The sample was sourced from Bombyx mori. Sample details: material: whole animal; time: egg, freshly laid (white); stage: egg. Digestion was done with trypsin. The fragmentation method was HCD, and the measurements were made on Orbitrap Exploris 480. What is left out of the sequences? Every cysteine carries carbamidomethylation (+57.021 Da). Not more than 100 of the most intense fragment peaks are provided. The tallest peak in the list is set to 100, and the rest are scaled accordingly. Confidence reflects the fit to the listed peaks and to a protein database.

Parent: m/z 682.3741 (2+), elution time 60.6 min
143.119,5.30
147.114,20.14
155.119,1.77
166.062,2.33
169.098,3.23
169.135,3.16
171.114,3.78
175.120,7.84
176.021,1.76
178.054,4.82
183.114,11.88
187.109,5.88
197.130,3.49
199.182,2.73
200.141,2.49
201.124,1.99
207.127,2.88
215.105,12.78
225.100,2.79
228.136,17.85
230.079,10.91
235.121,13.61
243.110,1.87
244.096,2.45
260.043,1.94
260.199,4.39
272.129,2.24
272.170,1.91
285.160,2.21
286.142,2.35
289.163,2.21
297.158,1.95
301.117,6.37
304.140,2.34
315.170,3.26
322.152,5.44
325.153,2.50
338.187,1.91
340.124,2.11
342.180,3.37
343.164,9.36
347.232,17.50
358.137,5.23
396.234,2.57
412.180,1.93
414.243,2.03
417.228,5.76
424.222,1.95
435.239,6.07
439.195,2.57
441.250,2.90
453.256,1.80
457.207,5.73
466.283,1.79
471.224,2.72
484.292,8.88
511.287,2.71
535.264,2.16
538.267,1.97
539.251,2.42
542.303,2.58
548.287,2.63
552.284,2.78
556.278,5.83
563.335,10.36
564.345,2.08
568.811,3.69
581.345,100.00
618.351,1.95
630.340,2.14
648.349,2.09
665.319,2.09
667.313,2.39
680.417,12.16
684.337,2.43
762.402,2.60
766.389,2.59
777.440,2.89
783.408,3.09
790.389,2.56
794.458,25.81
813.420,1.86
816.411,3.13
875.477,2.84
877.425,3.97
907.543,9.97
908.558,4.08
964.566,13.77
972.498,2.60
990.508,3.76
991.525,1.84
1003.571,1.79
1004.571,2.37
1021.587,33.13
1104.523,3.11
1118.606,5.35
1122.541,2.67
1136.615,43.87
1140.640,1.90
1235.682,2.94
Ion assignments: 143.119 (int. AV-CO), 147.114 (y1), 169.135 (int. VP-CO), 171.114 (int. AV), 183.114 (int. SI-H2O), 187.109 (int. VD-CO), 197.130 (int. VP), 200.141 (a3), 201.124 (int. SI), 207.127 (int. PH-CO), 215.105 (int. VD), 225.100 (int. HS), 228.136 (b3), 230.079 (int. DGG), 235.121 (int. PH), 260.199 (y2), 285.160 (int. GLN), 286.142 (int. AVD), 304.140 (int. PHS-H2O), 315.170 (a4), 322.152 (int. PHS), 325.153 (b4-H2O), 338.187 (int. HSI), 342.180 (int. GGLN), 343.164 (b4), 347.232 (y3), 435.239 (int. PHSI), 439.195 (b6-H2O), 457.207 (b6), 466.283 (y4-H2O), 484.292 (y4), 552.284 (b7-H2O), 563.335 (y5-H2O), 568.811 (y11++), 581.345 (y5), 618.351 (y12++), 667.313 (b8-NH3), 680.417 (y6), 684.337 (b8), 783.408 (b9), 794.458 (y7), 907.543 (y8), 964.566 (y9), 1003.571 (y10-H2O), 1021.587 (y10), 1118.606 (y11-H2O), 1136.615 (y11), 1235.682 (y12)
Candidates, best first:
1. GAVDGGLNVPHSIK	99%
Calculated mass: 1362.7256 Da; Mass error: +5.9 ppm; Intensity explained: 76%; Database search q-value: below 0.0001; Organism: Bombyx mori; Order not shown by the fragments: G1-A2